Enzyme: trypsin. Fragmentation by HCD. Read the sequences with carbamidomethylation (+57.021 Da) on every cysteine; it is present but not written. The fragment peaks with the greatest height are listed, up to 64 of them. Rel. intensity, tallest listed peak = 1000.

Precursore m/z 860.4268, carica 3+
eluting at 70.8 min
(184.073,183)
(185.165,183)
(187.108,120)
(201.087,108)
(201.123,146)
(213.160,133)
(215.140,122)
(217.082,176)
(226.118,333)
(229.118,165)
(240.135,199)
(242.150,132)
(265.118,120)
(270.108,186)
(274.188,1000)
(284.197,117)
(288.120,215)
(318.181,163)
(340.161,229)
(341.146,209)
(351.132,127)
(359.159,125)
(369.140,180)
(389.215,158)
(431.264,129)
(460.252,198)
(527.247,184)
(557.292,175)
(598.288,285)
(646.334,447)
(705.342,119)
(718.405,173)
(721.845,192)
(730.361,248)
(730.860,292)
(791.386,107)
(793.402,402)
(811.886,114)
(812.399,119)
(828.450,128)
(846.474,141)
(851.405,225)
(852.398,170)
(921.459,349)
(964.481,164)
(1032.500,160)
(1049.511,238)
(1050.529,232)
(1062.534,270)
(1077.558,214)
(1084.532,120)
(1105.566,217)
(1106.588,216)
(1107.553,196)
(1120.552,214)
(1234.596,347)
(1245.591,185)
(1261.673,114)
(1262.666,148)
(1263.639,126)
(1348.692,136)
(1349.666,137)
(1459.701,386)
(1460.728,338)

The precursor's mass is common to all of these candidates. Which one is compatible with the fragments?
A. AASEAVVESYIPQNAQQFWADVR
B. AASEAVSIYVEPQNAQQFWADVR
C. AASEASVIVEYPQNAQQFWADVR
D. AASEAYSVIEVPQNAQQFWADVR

The answer is C, AASEASVIVEYPQNAQQFWADVR. b and y ions matched in the spectrum: 12 for A, 12 for B, 14 for C and 12 for D.

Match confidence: 99%
Interpreted peaks: 274.188 (y2), 646.334 (y5), 793.402 (y6), 1459.701 (b14), 921.459 (y7), 1234.596 (y10), 226.118 (internal-PQ), 730.860 (y12^2+ isotope), 598.288 (b7-H2O), 730.361 (y12^2+), 1049.511 (y8), 340.161 (internal-PQN), 288.120 (internal-ASE), 1120.552 (b11), 341.146 (b4-H2O), 460.252 (y4), 721.845 (y12-NH3^2+), 270.108 (internal-ASE-H2O), 1245.591 (y22-H2O^2+), 185.165 (internal-VI-CO), 217.082 (internal-SE), 229.118 (internal-VE), 1032.500 (y8-NH3), 389.215 (y3), 201.123 (internal-VE-CO), 213.160 (internal-VI), 828.450 (b9), 359.159 (b4), 187.108 (internal-SV), 811.886 (y13^2+), 201.087 (internal-EA)